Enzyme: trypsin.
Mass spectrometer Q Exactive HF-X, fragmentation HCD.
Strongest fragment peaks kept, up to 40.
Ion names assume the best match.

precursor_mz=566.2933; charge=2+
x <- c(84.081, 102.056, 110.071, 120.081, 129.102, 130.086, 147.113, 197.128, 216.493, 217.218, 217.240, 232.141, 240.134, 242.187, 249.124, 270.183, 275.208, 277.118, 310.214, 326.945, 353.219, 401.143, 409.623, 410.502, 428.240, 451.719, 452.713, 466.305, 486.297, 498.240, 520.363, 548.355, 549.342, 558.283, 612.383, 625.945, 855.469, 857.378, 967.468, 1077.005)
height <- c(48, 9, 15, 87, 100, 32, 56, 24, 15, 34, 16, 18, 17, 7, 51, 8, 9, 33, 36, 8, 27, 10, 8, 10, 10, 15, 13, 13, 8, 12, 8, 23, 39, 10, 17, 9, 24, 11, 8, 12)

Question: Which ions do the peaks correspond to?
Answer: 84.081 immonium K-NH3, 102.056 immonium E, 110.071 immonium H, 120.081 immonium F, 129.102 y1-H2O, 130.086 y1-NH3, 147.113 y1, 249.124 a2, 275.208 y2, 277.118 b2, 428.240 y7 2+, 612.383 y5, 855.469 y7, 857.378 b7, 967.468 b8-H2O

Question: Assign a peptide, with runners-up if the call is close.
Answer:
* FENEHSLKK: 98%

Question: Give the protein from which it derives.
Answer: Keratin, type I cytoskeletal 23 (Krt23, Q99PS0), residues 161 to 169.

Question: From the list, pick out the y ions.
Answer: y1, y2, y5 and y7.

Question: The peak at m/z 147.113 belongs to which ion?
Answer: You are looking at y1 at m/z 147.113, which corresponds to the last residue (K), charge 1+.